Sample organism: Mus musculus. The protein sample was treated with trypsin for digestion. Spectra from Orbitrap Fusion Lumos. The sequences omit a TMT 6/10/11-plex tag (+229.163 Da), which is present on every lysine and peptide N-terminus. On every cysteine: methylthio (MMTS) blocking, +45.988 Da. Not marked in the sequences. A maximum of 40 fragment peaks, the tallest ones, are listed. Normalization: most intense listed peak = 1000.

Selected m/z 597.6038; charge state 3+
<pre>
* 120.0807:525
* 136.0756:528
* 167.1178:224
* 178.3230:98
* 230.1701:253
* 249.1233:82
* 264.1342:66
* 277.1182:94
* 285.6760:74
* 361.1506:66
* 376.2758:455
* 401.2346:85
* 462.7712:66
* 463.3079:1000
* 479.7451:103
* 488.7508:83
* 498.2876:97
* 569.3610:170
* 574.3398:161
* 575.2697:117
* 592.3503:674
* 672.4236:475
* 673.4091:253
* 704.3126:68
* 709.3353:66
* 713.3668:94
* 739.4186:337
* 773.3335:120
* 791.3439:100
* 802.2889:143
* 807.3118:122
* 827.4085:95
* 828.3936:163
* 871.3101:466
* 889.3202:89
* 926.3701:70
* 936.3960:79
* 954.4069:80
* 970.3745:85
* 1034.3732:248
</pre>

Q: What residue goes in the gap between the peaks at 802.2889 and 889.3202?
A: The gap comes to 87.0313. The residue that fits is serine (S), residue mass 87.0320.

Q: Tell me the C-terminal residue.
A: Lysine, written K.

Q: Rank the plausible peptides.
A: M[+15.9949]S[+79.9663]EESYFESK
Certainty: 99%

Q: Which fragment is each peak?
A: y1 = 376.2758; y2 = 463.3079; y3 = 592.3503; y4 = 739.4186; b4 = 802.2889; b5 = 889.3202; y3-H2O = 574.3398; b3-H3PO4 = 575.2697; b4-H3PO4 = 704.3126; b5-H3PO4 = 791.3439; b5-H2O = 871.3101; b6-H3PO4 = 954.4069; b6-H2O = 1034.3732; internal-FE-CO = 249.1233; internal-FE = 277.1182; imm F = 120.0807; imm Y = 136.0756; cleaved tag = 230.1701

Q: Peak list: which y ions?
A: y1, y2, y3 and y4.